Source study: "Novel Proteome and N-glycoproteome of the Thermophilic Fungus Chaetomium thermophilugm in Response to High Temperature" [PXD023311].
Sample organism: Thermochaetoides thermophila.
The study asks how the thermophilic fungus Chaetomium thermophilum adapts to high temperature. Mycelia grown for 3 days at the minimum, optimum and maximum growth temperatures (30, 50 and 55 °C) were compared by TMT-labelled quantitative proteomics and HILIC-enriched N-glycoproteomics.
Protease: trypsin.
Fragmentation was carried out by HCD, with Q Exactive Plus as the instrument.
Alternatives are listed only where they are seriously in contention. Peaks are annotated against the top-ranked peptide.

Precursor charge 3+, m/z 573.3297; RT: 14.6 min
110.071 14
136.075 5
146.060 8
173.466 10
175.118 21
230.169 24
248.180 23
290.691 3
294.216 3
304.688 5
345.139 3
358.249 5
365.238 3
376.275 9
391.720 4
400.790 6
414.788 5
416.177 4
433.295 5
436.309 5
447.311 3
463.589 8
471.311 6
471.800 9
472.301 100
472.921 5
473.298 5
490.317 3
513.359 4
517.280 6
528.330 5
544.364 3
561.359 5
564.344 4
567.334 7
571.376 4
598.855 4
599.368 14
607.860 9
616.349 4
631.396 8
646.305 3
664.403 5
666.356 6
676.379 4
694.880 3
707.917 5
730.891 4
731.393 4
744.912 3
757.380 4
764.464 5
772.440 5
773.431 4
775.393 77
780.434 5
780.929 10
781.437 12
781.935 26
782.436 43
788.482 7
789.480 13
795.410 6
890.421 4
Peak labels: y1 175.118 | y7 775.393 | y8 890.421 | b1 2+ 294.216 | b2 2+ 358.249 | b3 2+ 414.788 | b4 2+ 472.301 | b6 2+ 564.344 | b7 2+ 607.860 | b8 2+ 664.403 | b9 2+ 707.917 | b10 2+ 772.440 | y7-H2O 757.380 | b7-H2O 2+ 598.855 | p-H2O 3+ 567.334 | tag ion 230.169
Proposed sequence: [+229.1629]-K[+229.1629]QLDPSSLSER
Match probability: 99%
Modified residues: a TMT 6/10/11-plex tag on the N-terminus and a TMT 6/10/11-plex tag on K1; Mass error: -6.0 ppm; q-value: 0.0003; Protein match: Putative glycerol transporter protein (CTHT_0060740, G0SF43); Neutral mass: 1716.967 Da